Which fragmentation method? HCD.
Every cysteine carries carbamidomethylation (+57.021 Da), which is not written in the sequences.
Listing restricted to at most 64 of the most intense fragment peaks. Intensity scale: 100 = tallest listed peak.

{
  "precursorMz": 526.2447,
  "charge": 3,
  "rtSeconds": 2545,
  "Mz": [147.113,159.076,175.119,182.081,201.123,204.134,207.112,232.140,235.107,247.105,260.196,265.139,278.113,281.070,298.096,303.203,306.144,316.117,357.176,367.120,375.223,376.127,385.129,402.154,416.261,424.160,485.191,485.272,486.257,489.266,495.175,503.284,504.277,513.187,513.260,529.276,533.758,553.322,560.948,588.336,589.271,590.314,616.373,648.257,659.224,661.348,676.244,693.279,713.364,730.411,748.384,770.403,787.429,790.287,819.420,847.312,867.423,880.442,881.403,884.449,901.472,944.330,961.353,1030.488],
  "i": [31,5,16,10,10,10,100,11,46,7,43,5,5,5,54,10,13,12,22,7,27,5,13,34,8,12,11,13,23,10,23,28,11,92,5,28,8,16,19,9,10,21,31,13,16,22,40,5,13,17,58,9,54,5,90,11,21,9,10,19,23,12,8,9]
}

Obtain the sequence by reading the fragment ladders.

The precursor sits at m/z 526.2447 with charge 3+, so the neutral mass is 1575.712 Da.

y-ion ladder, read starting at the C-terminus, from H2O plus a proton (19.018):
y1 147.113: +128.095 = K
y2 260.196: +113.083 = L/I
y3 375.223: +115.027 = D
y4 503.284: +128.061 = Q
y5 616.373: +113.089 = L/I
y6 730.411: +114.038 = N
y7 787.429: +57.018 = G
y8 901.472: +114.043 = N
Last y ion to whole peptide (MH+): 675.25 = an unresolved gap

b ladder as read from the N-terminus, with a proton (1.007) as the base:
b2 298.096: +297.089 = a gap consistent with C(+57.02) + H
b3 385.129: +87.033 = S
b4 513.187: +128.058 = Q
b5 676.244: +163.057 = Y
b6 790.287: +114.043 = N
b7 847.312: +57.025 = G
b8 961.353: +114.041 = N

These singly charged ions give only part of the sequence: [gap 297.089]SQYNGNLQDLK. Read L as L or I.

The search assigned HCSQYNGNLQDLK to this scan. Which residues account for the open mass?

HC(cam) accounts for the 297.089 gap (calc. 297.090).
The peptide's calculated mass is 1575.710 Da.

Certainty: 99%
Fragment ions:
  513.187 b4
  298.096 b2
  787.429 y7
  260.196 y2
  676.244 b5
  616.373 y5
  147.113 y1
  503.284 y4
  375.223 y3
  901.472 y8
  495.175 b4-H2O
  486.257 y4-NH3
  357.176 int LQD
  884.449 y8-NH3
  730.411 y6
  659.224 b5-NH3
  648.257 a5
  385.129 b3
  485.272 y4-H2O
  424.160 b7²⁺
  944.330 b8-NH3
  485.191 a4
  847.312 b7
  770.403 y7-NH3
  961.353 b8
  367.120 b3-H2O
  278.113 int YN
  790.287 b6
  376.127 int CSQ